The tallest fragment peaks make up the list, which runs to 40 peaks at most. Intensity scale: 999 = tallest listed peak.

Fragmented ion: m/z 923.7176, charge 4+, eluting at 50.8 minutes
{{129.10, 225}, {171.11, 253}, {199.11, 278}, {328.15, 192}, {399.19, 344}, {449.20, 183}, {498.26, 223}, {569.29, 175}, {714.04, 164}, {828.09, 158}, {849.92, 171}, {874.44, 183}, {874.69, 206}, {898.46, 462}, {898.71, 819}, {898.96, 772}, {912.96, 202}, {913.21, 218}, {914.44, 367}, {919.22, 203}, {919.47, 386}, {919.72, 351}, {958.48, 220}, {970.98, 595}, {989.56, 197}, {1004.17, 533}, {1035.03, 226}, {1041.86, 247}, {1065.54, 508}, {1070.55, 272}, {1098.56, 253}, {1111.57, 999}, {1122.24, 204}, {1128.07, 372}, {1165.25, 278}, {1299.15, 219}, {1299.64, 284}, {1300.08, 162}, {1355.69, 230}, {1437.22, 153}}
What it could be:
  TPEAVALHYIDNLDAKLEMFRGAYETSEALAPR [0.99]
Mass error: +1.7 ppm
Bonds covered: 17 of 32
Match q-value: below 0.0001
Source protein: Metal dependent phosphohydrolase (Amuc_0847, B2UQE5)
Position in protein: 291-323
Order not fixed by the main ion series: N12-L13, M19-R33
Matched peaks: {"849.92": "y15^2+", "914.44": "y16^2+ +E", "970.98": "y17^2+ +L", "1035.03": "y18^2+ +K", "1070.55": "y19^2+ +A", "714.04": "y19^3+", "1128.07": "y20^2+ +D", "828.09": "y22^3+ +NL", "1299.15": "y23^2+ +D", "1355.69": "y24^2+ +I", "1437.22": "y25^2+ +Y", "958.48": "y25^3+", "1004.17": "y26^3+ +H", "1041.86": "y27^3+ +L", "1065.54": "y28^3+ +A", "1098.56": "y29^3+ +V", "1122.24": "y30^3+ +A", "1165.25": "y31^3+ +E", "898.46": "y32^4+ +P", "199.11": "b2 +TP", "328.15": "b3 +E", "399.19": "b4 +A", "498.26": "b5 +V", "569.29": "b6 +A", "171.11": "a2", "919.22": "parent-18^4+", "919.47": "parent-17^4+", "898.71": "y32^4+ M+1", "898.96": "y32^4+ M+2", "919.72": "parent-17^4+ M+1"}

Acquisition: The sample is from Akkermansia muciniphila ATCC BAA-835. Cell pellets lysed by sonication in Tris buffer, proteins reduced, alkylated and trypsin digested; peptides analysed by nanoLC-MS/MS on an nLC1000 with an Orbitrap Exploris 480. The enzyme used for digestion was trypsin. Instrument: Orbitrap Exploris 480; fragmentation: HCD.